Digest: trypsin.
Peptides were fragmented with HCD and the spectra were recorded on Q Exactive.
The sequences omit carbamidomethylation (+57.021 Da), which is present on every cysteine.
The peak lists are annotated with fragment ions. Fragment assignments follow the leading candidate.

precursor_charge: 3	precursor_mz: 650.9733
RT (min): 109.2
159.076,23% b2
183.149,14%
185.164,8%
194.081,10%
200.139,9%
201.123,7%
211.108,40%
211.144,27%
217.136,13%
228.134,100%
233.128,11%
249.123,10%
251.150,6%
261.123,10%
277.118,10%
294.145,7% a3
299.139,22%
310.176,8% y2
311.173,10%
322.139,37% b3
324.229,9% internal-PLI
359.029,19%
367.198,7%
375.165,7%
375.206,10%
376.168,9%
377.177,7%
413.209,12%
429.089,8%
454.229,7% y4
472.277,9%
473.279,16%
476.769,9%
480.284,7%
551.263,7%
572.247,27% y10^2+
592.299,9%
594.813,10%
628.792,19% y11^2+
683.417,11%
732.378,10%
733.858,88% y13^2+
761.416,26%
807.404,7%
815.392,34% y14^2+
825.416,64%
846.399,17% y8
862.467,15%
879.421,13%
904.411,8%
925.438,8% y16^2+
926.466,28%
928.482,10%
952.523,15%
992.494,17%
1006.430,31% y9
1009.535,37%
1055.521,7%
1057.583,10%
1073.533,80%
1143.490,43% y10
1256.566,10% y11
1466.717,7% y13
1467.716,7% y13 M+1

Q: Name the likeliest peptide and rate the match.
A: {"TGYYPLIHCGTSFGSYK": "99%"}
Likely co-fragmented peptide: VQFTPTM[+15.9949]LGYK (2+), giving b2 228.134, y3 367.198, b3 375.206, y4 480.284, y7 825.416, y8 926.466, y9 1073.533